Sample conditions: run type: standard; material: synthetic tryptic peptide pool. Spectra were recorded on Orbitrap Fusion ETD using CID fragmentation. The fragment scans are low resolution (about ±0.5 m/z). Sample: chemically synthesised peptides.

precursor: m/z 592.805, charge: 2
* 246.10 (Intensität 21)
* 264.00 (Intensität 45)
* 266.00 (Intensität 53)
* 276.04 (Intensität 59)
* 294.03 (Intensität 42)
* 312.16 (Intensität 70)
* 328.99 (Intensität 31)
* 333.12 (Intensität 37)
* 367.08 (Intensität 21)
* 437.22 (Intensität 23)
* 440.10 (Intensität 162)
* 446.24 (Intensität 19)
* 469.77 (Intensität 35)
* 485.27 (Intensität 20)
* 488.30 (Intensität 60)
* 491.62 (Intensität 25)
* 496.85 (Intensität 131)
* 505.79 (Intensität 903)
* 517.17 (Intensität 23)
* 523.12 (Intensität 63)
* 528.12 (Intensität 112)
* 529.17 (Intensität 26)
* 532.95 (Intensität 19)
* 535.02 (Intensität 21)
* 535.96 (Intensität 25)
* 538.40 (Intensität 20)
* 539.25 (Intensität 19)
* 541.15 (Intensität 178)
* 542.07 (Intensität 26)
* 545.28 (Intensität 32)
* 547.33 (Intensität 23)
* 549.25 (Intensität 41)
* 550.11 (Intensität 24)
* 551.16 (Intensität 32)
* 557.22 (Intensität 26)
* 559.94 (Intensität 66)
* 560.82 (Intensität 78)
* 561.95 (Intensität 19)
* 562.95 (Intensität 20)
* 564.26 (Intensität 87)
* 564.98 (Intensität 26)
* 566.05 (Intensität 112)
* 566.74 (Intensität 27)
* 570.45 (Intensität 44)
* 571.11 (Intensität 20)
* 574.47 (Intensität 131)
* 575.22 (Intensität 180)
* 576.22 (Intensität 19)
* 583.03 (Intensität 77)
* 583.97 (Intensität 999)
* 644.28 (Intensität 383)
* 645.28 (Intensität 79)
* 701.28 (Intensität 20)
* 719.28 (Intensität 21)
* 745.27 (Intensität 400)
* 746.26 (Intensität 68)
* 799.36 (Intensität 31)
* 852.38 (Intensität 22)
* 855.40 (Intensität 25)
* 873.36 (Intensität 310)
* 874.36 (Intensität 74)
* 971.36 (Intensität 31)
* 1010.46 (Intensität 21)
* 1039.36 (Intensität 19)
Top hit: SSHQTPTLSAR
Conf.: 99%
Modifications: none; Molecular formula: C48H81N17O18; Bond coverage: 8 of 10; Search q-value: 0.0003; Precursor neutral mass: 1183.595 Da; Order not shown by the fragments: S2-H3, A10-R11
What each peak is: 246.10 is y2 +AR | 333.12 is y3 +S | 446.24 is y4 +L | 547.33 is y5 +T | 644.28 is y6 +P | 745.27 is y7 +T | 873.36 is y8 +Q | 437.22 is y8^2 | 549.25 is y10^2 +SH | 312.16 is b3 +SSH | 440.10 is b4 +Q | 541.15 is b5 +T | 852.38 is b8 +PTL | 855.40 is y8-H2O | 294.03 is b3-H2O | 523.12 is b5-H2O | 496.85 is y9-H2O^2 or b10-H2O^2 | 505.79 is y9^2 or b10^2 | 583.97 is precursor-H2O^2 | 542.07 is b5 M+1 | 645.28 is y6 M+1 | 746.26 is y7 M+1 | 874.36 is y8 M+1